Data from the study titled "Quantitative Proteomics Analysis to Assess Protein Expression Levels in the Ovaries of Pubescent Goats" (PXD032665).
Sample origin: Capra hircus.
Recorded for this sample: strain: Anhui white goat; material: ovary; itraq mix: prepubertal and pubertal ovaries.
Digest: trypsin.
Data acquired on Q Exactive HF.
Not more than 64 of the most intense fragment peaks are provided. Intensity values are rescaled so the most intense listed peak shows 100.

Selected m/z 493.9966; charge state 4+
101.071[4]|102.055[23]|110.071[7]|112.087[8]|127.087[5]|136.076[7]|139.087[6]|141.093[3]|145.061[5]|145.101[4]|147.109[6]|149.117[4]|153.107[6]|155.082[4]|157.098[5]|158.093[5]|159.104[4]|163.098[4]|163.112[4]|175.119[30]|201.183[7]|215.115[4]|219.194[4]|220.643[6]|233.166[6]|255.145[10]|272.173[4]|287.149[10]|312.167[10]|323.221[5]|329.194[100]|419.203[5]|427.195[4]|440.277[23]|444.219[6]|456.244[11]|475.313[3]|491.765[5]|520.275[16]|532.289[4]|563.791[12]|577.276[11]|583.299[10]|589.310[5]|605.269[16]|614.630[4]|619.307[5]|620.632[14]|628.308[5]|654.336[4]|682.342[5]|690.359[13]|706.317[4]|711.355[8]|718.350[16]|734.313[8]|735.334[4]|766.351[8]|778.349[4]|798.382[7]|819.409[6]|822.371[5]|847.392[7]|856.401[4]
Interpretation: [+304.2054]-IFRDGEESGAYDGPR (confidence 99%)
Modified residues: an iTRAQ 8-plex tag on the N-terminus | Molecular formula: C78[13C]7H129N24[15N]O29 | Monoisotopic mass: 1971.9593 Da | Precursor mass error: -1.0 ppm | Share of listed intensity explained: 39% | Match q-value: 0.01 | Protein match: Protein disulfide-isomerase (Pdia3, D3K382) | Order not fixed by the main ion series: F2-E7, G9-Y11
Interpreted peaks:
* 329.194 = y3
* 175.119 = y1
* 102.055 = immonium E
* 255.145 = y2-NH3
* 312.167 = y3-NH3
* 112.087 = immonium R-NH3
* 136.076 = immonium Y
* 444.219 = y4
* 822.371 = y8
* 158.093 = y1-NH3
* 419.203 = int FRD
* 735.334 = y7
* 778.349 = y14++
* 272.173 = y2
* 427.195 = y4-NH3